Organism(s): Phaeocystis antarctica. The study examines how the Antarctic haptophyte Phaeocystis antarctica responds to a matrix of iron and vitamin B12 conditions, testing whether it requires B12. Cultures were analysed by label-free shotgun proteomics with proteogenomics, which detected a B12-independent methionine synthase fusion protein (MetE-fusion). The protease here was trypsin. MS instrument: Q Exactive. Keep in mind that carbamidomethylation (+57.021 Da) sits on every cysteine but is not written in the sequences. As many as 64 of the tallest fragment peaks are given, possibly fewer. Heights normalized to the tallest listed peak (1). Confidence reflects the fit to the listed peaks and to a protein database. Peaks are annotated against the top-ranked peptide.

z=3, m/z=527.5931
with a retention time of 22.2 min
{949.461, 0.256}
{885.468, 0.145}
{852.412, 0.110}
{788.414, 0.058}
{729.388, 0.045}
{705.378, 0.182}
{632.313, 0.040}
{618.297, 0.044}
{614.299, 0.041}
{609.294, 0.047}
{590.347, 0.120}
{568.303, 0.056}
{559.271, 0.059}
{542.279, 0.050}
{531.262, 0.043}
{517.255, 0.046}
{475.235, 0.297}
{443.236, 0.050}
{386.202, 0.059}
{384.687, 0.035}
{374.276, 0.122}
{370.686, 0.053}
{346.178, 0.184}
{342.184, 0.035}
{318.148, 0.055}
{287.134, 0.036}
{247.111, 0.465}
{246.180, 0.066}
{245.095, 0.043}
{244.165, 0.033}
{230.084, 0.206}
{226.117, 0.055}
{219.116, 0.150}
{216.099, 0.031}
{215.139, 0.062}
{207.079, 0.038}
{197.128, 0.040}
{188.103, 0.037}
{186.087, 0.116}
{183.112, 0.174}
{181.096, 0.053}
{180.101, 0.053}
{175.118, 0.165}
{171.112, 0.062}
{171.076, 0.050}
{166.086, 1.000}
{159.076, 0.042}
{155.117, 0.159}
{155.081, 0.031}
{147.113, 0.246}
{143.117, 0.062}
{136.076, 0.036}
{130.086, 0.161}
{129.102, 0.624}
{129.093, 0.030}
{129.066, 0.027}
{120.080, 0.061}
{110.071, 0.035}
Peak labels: [(147.113, "y1 +K"), (246.180, "y2 +V"), (374.276, "y3 +K"), (590.347, "y5 +TD"), (705.378, "y6 +D"), (852.412, "y7 +M(ox)"), (949.461, "y8 +P"), (475.235, "y8(2+)"), (618.297, "y11(2+) +ANT"), (247.111, "b2 +VM(ox)"), (346.178, "b3 +V"), (531.262, "b5 +AN"), (632.313, "b6 +T"), (129.102, "y1-18"), (130.086, "y1-17"), (788.414, "y7-64"), (885.468, "y8-64"), (443.236, "y8-64(2+)"), (517.255, "y9-17(2+)"), (609.294, "y11-18(2+)"), (183.112, "b2-64"), (614.299, "b6-18"), (219.116, "a2"), (287.134, "int. ANT"), (318.148, "int. M(ox)VA"), (386.202, "int. VANT")]
Rank 1: VM(ox)VANTPM(ox)DTDKVK, almost certain
Formula: C65H113N17O24S2 | Calculated mass: 1579.7586 Da | Precursor error: -0.7 ppm | Backbone bonds with an ion: 10 of 13 | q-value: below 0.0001 | Neutral mass: 1579.757 Da | Residues whose order the peaks leave open: V1-M2, A4-N5, T10-D11